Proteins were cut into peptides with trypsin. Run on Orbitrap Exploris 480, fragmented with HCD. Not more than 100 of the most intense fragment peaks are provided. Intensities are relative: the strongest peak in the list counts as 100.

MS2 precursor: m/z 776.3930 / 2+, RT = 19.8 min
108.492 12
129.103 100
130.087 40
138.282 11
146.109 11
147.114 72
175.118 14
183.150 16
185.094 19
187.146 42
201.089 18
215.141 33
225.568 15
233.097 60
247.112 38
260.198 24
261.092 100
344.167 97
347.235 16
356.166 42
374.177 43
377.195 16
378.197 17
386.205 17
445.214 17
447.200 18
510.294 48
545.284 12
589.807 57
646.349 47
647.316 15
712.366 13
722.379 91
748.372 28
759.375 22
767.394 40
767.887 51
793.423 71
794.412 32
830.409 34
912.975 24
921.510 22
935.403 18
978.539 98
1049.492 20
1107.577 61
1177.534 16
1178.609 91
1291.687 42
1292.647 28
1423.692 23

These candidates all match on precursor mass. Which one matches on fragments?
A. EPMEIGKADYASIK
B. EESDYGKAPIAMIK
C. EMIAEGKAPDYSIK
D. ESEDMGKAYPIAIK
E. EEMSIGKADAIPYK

C, namely EMIAEGKAPDYSIK. Per candidate, the matched b and y ions number 4 for A, 2 for B, 18 for C, 2 for D and 1 for E.

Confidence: 99%
Identified fragments: 261.092 [b2]; 129.103 [y1-H2O]; 978.539 [y9]; 722.379 [y6]; 1178.609 [y11]; 147.114 [y1]; 793.423 [y7]; 1107.577 [y10]; 233.097 [a2]; 589.807 [y11++]; 767.887 [precursor-NH3++]; 510.294 [y4]; 646.349 [y12++]; 374.177 [b3]; 356.166 [b3-H2O]; 1291.687 [y12]; 767.394 [precursor-H2O++]; 130.087 [y1-NH3]; 830.409 [b8]; 260.198 [y2]; 921.510 [y8]; 759.375 [b7]; 201.089 [AE internal]; 445.214 [b4]; 386.205 [AEGK internal]; 347.235 [y3]; 545.284 [y10-H2O++]